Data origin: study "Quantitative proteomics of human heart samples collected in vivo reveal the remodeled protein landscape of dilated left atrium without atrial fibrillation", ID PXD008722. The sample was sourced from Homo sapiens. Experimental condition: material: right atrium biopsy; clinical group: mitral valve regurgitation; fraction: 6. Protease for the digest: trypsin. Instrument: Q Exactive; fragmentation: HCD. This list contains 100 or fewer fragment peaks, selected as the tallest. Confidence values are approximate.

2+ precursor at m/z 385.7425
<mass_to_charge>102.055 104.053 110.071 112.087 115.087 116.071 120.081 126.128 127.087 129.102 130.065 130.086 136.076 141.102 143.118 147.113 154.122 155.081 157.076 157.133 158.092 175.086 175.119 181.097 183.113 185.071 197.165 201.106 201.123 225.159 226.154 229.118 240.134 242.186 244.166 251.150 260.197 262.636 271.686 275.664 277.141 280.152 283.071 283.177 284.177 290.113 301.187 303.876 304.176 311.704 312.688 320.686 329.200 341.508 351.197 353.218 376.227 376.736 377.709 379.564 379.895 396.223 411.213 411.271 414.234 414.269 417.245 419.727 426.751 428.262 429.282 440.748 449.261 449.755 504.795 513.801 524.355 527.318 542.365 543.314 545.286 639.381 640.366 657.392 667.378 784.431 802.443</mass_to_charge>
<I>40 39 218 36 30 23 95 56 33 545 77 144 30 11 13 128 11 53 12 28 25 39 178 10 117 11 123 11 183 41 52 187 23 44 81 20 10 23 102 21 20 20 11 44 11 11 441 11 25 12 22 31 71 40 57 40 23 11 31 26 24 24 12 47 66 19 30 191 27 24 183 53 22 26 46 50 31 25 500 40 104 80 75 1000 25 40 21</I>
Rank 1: LDLKGPK
Probability: 50%
Alternatives: LDIKGPK (confidence 50%)
Mass alone cannot separate the I and L versions.
Ion assignments for the first candidate: int. GP-CO 127.087 | y1-H2O 129.102 | y1-NH3 130.086 | y1 147.113 | int. GP 155.081 | a2 201.123 | y2-H2O 226.154 | b2 229.118 | int. LK 242.186 | y2 244.166 | y5++ 271.686 | y3-H2O 283.177 | y3 301.187 | b6-NH3++ 304.176 | b6++ 312.688 | y6-NH3++ 320.686 | y6++ 329.200 | p-H2O++ 376.736 | y4-H2O 411.271 | int. DLKG 414.234 | y4 429.282 | b5 527.318 | y5 542.365 | y6-H2O 639.381 | y6-NH3 640.366 | y6 657.392